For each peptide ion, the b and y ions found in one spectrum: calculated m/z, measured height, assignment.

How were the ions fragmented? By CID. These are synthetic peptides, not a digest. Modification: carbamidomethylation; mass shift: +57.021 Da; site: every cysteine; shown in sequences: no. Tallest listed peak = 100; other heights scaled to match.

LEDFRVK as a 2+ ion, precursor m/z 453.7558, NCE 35
147.1128:3 y1
243.1339:27 b2
246.1812:2 y2
275.1790:4 y4 2+
332.6925:22 y5 2+
358.1609:15 b3
380.7030:1 b6 2+
397.2138:25 y6 2+
402.2823:6 y3
505.2293:2 b4
549.3508:32 y4
661.3304:5 b5
664.3777:100 y5
760.3988:12 b6
793.4203:16 y6

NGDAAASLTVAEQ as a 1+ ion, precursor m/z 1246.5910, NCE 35
429.1729:1 b5
500.2100:3 b6
700.3260:3 b8
900.4421:8 b10
971.4792:67 b11
1100.5219:100 b12

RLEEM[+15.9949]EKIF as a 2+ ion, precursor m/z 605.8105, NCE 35
279.1703:5 y2
399.2350:4 b3
407.2653:2 y3
466.7289:6 b7 2+
523.2710:100 b8 2+
528.2776:5 b4
675.3130:7 b5
683.3433:1 y5
804.3557:20 b6
932.4506:26 b7

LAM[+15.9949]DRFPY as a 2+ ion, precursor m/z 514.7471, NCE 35
185.1284:14 b2
279.1339:80 y2
332.1638:11 b3
375.6838:6 b6 2+
422.6866:71 y6 2+
424.2102:54 b7 2+
426.2024:16 y3
447.1908:5 b4
458.2051:28 y7 2+
582.3035:9 y4
603.2919:15 b5
697.3304:35 y5
750.3604:100 b6
844.3658:57 y6
915.4029:11 y7

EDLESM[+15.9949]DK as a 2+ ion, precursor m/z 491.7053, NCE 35
147.1128:2 y1
245.0768:8 b2
262.1397:25 y2
313.1285:2 y5 2+
358.1609:5 b3
369.6706:32 y6 2+
409.1751:25 y3
427.1840:5 y7 2+
496.2072:100 y4
625.2498:58 y5
738.3339:15 y6
836.2979:5 b7
853.3608:2 y7

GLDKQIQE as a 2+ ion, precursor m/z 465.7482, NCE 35
148.0604:27 y1
171.1128:15 b2
276.1190:30 y2
286.1397:7 b3
328.1923:6 b6 2+
380.6954:40 y6 2+
389.2031:6 y3
392.2216:56 b7 2+
414.2347:5 b4
437.2375:5 y7 2+
517.2617:4 y4
542.2933:8 b5
645.3566:8 y5
655.3774:73 b6
760.3835:49 y6
783.4359:100 b7

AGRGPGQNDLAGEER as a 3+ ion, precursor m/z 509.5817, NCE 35
171.5979:2 b4 2+
175.1190:4 y1
217.1057:2 y3 2+
281.1350:2 y5 2+
285.1670:3 b3
304.1616:7 y2
312.6642:2 b7 2+
337.6770:3 y6 2+
342.1884:2 b4
369.6857:6 b8 2+
395.1905:2 y7 2+
427.1992:47 b9 2+
433.2041:5 y3
439.2412:3 b5
452.2120:8 y8 2+
483.7412:74 b10 2+
490.2256:87 y4
496.2627:9 b6
519.2598:17 b11 2+
547.7705:4 b12 2+
561.2627:100 y5
593.2784:2 y11 2+
612.2918:6 b13 2+
621.7891:2 y12 2+
624.3212:12 b7
674.3468:22 y6
676.8131:7 b14 2+
699.8397:3 y13 2+
728.3504:1 y14 2+
738.3641:3 b8
789.3737:6 y7
853.3911:7 b9
903.4166:4 y8

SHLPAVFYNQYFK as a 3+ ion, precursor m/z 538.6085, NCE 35
225.0982:1 b2
294.1812:13 y2
303.1739:10 b6 2+
338.1823:2 b3
350.1767:9 y5 2+
376.7081:62 b7 2+
431.7083:46 y6 2+
435.2350:4 b4
457.2445:9 y3
458.2398:52 b8 2+
505.2425:84 y7 2+
506.2722:23 b5
515.2612:12 b9 2+
554.7767:5 y8 2+
579.2905:16 b10 2+
585.3031:11 y4
605.3406:69 b6
638.8217:1 y10 2+
660.8222:33 b11 2+
695.3637:1 y11 2+
699.3461:48 y5
734.3564:100 b12 2+
752.4090:34 b7
862.4094:60 y6
915.4723:5 b8
1009.4778:13 y7

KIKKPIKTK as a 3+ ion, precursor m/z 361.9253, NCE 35
242.1863:11 b2
293.6998:39 y5 2+
418.8076:11 b7 2+
421.7947:17 y7 2+
469.3315:67 b8 2+
478.3368:100 y8 2+
498.3762:17 b4
586.3923:17 y5